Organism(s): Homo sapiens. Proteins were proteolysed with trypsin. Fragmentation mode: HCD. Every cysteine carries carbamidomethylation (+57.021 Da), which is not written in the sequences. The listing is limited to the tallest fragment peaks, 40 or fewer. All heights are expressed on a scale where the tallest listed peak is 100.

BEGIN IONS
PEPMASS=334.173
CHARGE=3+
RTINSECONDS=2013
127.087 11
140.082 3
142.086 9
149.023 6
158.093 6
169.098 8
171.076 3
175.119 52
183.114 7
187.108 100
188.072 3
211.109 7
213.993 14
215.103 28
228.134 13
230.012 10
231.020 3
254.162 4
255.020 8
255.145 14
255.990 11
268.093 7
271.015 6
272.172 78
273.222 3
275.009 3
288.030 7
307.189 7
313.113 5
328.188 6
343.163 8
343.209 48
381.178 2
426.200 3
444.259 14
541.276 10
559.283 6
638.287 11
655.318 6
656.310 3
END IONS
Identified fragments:
| m/z | ion |
|---|---|
| 158.09 | y1-NH3 |
| 169.10 | int. AP |
| 175.12 | y1 |
| 187.11 | a2 |
| 215.10 | b2 |
| 228.13 | int. LN |
| 254.16 | y2-H2O |
| 255.15 | y2-NH3 |
| 272.17 | y2 |
| 328.19 | b3 |
| 343.16 | int. LND |
| 343.21 | y3 |
| 444.26 | y4 |
| 541.28 | y5-H2O |
| 559.28 | y5 |
| 655.32 | y6-H2O |
Best match: DVLNDTAPR
Conf.: very high
Matched intensity: 73%
Species: Homo sapiens
Precursor neutral mass: 999.497 Da
Order not fixed by the main ion series: D1-V2